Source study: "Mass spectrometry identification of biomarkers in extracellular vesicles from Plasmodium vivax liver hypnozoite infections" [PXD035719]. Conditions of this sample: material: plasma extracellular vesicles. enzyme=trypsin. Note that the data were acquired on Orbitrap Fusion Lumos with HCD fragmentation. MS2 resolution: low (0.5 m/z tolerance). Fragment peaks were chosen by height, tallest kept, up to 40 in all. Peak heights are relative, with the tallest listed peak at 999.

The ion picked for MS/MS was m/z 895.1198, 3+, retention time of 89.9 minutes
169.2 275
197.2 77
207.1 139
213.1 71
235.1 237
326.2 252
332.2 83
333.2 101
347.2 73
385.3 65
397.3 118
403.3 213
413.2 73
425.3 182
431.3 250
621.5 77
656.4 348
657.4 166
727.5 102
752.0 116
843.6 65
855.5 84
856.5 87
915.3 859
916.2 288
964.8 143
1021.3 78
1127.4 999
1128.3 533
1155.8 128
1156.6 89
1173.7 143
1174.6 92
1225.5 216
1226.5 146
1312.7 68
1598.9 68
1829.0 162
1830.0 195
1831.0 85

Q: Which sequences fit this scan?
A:
1) M(ox)SPVPDLVPGSFKSQLQEAPPEWK - 0.99

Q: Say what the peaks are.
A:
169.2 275 ?
197.2 77 ?
207.1 139 a2
213.1 71 ?
235.1 237 b2
326.2 252 ?
332.2 83 b3
333.2 101 y2
347.2 73 ?
385.3 65 ?
397.3 118 ?
403.3 213 a4
413.2 73 b4-H2O
425.3 182 ?
431.3 250 b4
621.5 77 ?
656.4 348 y5
657.4 166 y5 13C
727.5 102 y6
752.0 116 y20^3
843.6 65 ?
855.5 84 b8
856.5 87 y7
915.3 859 y16^2
916.2 288 ?
964.8 143 y17^2
1021.3 78 y18^2
1127.4 999 y20^2
1128.3 533 ?
1155.8 128 ?
1156.6 89 ?
1173.7 143 ?
1174.6 92 ?
1225.5 216 y22^2
1226.5 146 ?
1312.7 68 y11
1598.9 68 ?
1829.0 162 y16
1830.0 195 y16 13C
1831.0 85 ?